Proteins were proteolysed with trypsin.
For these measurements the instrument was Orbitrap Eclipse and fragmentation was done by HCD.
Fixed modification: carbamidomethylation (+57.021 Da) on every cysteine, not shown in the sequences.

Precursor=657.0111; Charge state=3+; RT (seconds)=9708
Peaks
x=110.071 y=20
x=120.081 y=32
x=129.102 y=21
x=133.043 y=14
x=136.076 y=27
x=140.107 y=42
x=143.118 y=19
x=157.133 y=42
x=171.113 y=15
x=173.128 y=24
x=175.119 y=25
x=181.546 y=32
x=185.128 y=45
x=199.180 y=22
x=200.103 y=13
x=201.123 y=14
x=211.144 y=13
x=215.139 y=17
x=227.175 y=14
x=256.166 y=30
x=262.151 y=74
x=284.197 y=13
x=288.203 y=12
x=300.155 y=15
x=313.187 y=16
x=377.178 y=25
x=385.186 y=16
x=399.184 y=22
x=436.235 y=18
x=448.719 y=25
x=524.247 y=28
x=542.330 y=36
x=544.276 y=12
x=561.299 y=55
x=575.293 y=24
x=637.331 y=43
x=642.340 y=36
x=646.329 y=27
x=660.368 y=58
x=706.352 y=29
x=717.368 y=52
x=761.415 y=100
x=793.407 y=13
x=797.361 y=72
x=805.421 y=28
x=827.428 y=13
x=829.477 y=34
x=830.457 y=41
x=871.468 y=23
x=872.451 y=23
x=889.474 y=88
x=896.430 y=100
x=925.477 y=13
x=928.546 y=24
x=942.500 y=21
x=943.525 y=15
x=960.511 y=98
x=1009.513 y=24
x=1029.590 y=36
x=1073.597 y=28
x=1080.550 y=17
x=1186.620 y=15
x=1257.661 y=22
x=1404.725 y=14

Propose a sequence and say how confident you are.
SLHDALCVLAQTVK(+56.03)DSR
Reliability: 90%

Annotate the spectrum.
896.430 = b8, 761.415 = y6, 960.511 = y8, 889.474 = y7, 262.151 = y2, 797.361 = b7, 660.368 = y5, 561.299 = y4, 185.128 = internal-AL, 637.331 = b6, 157.133 = internal-AL-CO, 1073.597 = y9, 524.247 = b5, 646.329 = b12-H2O²⁺, 175.119 = y1, 448.719 = b8²⁺, 377.178 = y3, 173.128 = a2, 1009.513 = b9, 872.451 = y7-NH3, 871.468 = y7-H2O, 399.184 = b7²⁺, 942.500 = y8-H2O, 110.071 = imm. H, 436.235 = y7-H2O²⁺, 1080.550 = b10, 313.187 = internal-LAQ, 300.155 = internal-K(+56.03)D, 201.123 = b2, 133.043 = imm. C(cam), 284.197 = internal-VK(+56.03), 200.103 = internal-AQ, 544.276 = y4-NH3

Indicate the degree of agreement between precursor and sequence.
Expected m/z 657.0106; deviation +0.8 ppm.

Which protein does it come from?
T-complex protein 1 subunit beta (CCT2, P78371, Homo sapiens), residues 389 to 405.

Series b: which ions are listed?
b2, b5, b6, b7, b8, b9 and b10.

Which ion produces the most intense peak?
At m/z 896.430 the ion is b8, which denotes the first 8 residues (SLHDALCV), charge 1+.